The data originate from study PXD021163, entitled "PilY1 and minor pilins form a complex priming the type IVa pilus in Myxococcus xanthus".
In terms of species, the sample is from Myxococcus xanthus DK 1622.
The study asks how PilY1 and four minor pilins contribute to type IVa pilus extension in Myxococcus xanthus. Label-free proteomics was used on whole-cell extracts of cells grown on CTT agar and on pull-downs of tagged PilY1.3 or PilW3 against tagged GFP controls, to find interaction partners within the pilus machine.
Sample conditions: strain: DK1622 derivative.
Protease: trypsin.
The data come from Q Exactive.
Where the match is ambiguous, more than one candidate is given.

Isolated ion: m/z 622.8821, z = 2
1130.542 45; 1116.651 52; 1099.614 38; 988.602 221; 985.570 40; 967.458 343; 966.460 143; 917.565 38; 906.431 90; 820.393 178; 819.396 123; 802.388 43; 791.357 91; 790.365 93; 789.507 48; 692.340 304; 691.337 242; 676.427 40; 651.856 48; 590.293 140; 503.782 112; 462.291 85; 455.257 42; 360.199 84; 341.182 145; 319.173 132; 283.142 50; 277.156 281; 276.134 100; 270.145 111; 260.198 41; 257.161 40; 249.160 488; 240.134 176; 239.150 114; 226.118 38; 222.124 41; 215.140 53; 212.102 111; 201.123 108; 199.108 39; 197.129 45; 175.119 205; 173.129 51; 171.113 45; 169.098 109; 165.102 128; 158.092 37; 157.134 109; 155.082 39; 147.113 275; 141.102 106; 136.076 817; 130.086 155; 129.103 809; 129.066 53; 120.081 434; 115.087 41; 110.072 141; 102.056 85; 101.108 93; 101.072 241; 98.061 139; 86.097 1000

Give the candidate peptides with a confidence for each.
KQAQITLTTIK (99%)

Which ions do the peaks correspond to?
imm L/I 86.097
imm Q 101.072
a1 101.108
y1-H2O 129.103
y1-NH3 130.086
y1 147.113
b2-H2O 239.150
b2-NH3 240.134
b2 257.161
y2 260.198
y4 462.291
y6 676.427
y7 789.507
y8 917.565
b9 985.570
y9 988.602
y10 1116.651

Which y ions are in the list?
y1, y2, y4, y6, y7, y8, y9 and y10.

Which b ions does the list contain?
b2 and b9.

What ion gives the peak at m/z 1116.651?
The ion y10 gives the peak at m/z 1116.651; it corresponds to the last 10 residues (QAQITLTTIK), charge 1+.

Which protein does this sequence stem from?
Fic family protein (MXAN_2985, Q1D829), residues 136 to 146.